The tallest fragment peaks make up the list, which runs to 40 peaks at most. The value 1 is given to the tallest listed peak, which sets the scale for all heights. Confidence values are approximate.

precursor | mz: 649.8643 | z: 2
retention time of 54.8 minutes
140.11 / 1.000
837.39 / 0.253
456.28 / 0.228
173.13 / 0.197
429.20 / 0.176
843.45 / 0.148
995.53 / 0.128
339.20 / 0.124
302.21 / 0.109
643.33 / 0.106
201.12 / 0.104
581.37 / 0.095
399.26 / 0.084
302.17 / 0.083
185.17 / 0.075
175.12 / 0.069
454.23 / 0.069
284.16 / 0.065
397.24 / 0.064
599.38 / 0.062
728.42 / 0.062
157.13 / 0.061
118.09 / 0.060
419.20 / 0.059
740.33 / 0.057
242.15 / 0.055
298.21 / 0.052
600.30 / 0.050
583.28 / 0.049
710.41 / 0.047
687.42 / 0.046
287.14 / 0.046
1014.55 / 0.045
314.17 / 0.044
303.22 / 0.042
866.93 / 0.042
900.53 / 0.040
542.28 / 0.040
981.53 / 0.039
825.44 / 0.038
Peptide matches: {"TVTLK(+56.03)EDPGK(+56.03)V": "90%"}
Modifications: propionylation on K5 and propionylation on K10
Error: +0.9 ppm
Explained intensity: 44%
Backbone bonds with an ion: 7 of 10
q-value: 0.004
Protein match: Glutamine--tRNA ligase (QARS1, P47897)
Protein's organism: Homo sapiens
Precursor neutral mass: 1297.714 Da
Order not shown by the fragments: T1-V2, L4-K5, P8-G9
Fragment ions: y(1) (118.09), a(2) (173.13), b(2) (201.12), b(3)-H2O (284.16), b(3) (302.17), y(2) (302.21), internal PGK(+56.03) (339.20), b(4)-H2O (397.24), internal TLK(+56.03) (399.26), internal K(+56.03)ED (429.20), internal DPGK(+56.03) (454.23), y(4) (456.28), internal LK(+56.03)ED (542.28), b(5)-H2O (581.37), b(5) (599.38), b(6)-H2O (710.41), b(6) (728.42), b(7)-H2O (825.44), b(7) (843.45)

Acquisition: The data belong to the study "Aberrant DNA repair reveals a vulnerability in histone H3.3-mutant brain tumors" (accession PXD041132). The sample is from Homo sapiens. Total extracts run on SDS-PAGE; histone and SNAP-H3.3 bands excised, propionylated, trypsin digested, C8 StageTip cleaned; C18 nanoLC 50-min gradient, Q Exactive HF DDA top10. Proteolytic enzyme: trypsin. For these measurements the instrument was Q Exactive HF and fragmentation was done by HCD.